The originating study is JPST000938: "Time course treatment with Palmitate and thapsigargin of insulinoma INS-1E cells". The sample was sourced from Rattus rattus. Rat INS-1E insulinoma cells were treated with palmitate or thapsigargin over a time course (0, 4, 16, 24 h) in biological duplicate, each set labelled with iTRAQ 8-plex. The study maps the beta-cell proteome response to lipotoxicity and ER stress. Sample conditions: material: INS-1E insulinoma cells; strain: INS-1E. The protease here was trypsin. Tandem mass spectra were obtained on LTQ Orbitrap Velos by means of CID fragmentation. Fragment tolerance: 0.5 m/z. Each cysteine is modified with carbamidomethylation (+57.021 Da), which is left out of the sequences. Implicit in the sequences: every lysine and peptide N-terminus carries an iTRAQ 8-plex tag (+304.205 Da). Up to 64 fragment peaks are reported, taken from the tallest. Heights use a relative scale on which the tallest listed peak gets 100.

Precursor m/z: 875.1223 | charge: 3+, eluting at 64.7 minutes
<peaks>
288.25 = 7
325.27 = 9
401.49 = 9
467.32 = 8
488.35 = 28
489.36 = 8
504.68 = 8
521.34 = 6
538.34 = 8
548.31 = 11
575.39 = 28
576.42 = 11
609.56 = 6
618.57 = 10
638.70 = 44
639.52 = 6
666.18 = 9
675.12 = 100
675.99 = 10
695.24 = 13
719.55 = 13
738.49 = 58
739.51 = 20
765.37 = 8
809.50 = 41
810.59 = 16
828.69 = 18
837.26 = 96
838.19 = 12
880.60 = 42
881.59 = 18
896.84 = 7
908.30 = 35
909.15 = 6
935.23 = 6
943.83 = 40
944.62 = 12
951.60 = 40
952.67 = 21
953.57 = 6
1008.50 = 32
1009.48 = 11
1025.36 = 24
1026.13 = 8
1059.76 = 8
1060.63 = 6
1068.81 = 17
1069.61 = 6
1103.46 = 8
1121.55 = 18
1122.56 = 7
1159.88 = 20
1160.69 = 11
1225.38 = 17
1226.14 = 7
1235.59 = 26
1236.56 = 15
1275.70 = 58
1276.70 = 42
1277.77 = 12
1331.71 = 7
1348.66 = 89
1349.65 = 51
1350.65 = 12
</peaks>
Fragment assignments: y2 (288.25); y4 (488.35); y4 M+1 (489.36); b2 (521.34); y5 (575.39); y5 M+1 (576.42); b8++ (618.57); y12++ (638.70); b9++ (675.12); y13++ (695.24); y6 (738.49); y6 M+1 (739.51); b4 (765.37); y7 (809.50); y7 M+1 (810.59); b12++ (837.26); y8 (880.60); y8 M+1 (881.59); b14++ (908.30); b15++ (943.83); y9 (951.60); y9 M+1 (952.67); b6 (1008.50); b6 M+1 (1009.48); b16++ (1025.36); b17-H2O++ (1059.76); b17++ (1068.81); b7 (1121.55); b7 M+1 (1122.56); b20++ (1225.38); b8 (1235.59); b8 M+1 (1236.56); y12 (1275.70); y12 M+1 (1276.70); b9-NH3 (1331.71); b9 (1348.66); b9 M+1 (1349.65)
Sequences that fit:
1. SEEDNELNLPNLAAAYSSILR	0.99
Molecular formula: C106[13C]7H183N30[15N]O40
Calculated monoisotopic mass: 2622.3444 Da
Mass error: +0.3 ppm
Intensity explained: 81%
Backbone bonds with an ion: 14 of 20
Precursor neutral mass: 2622.345 Da